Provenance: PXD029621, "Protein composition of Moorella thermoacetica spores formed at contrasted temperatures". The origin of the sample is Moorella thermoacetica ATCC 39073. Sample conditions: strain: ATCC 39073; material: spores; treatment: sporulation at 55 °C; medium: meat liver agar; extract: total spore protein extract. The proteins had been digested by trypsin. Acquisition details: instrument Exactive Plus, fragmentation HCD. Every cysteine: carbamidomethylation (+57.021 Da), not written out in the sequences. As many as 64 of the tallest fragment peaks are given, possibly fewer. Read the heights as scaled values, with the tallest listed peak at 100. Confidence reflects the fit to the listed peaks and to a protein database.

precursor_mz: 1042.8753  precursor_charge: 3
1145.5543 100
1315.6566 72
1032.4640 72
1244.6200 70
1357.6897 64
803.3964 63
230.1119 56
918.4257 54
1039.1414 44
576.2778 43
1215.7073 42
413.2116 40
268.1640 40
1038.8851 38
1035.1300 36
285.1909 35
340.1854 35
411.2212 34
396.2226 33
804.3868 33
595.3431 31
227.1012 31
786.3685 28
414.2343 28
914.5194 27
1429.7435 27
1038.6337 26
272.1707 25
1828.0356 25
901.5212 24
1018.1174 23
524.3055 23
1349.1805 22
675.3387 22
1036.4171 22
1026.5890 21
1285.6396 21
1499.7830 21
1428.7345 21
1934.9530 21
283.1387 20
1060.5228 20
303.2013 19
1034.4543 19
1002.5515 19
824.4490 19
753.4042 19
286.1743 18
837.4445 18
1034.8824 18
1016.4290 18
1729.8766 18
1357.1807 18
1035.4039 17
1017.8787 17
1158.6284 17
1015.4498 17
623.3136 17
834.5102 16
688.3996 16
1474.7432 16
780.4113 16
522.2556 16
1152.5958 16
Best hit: IATQPELALAGQGFTEALAVINDQVYHEK (confident, 99%)
Elemental formula: C140H220N36O45
Calculated monoisotopic mass: 3125.6033 Da
Precursor error: +0.2 ppm
Intensity explained: 56%
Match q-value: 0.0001
Neutral mass: 3125.604 Da
Residues the ladder does not order: I1-T3, P5-L7, L9-F14, T15-E16, H27-K29
Fragment ions: 227.1012 = int PE, 230.1119 = int TQ, 268.1640 = b3-H2O, 286.1743 = b3, 340.1854 = int PEL, 396.2226 = b4-H2O, 411.2212 = int PELA, 413.2116 = y3, 414.2343 = b4, 524.3055 = int PELAL, 576.2778 = y4, 595.3431 = int PELALA, 623.3136 = b6-NH3, 675.3387 = y5, 753.4042 = b7, 786.3685 = y6-NH3, 803.3964 = y6, 824.4490 = b8, 918.4257 = y7, 1015.4498 = y8-NH3, 1032.4640 = y8, 1145.5543 = y9, 1244.6200 = y10, 1315.6566 = y11, 1357.1807 = y25^2+, 1428.7345 = y12, 1429.7435 = y12 isotope, 1499.7830 = y13, 1729.8766 = y15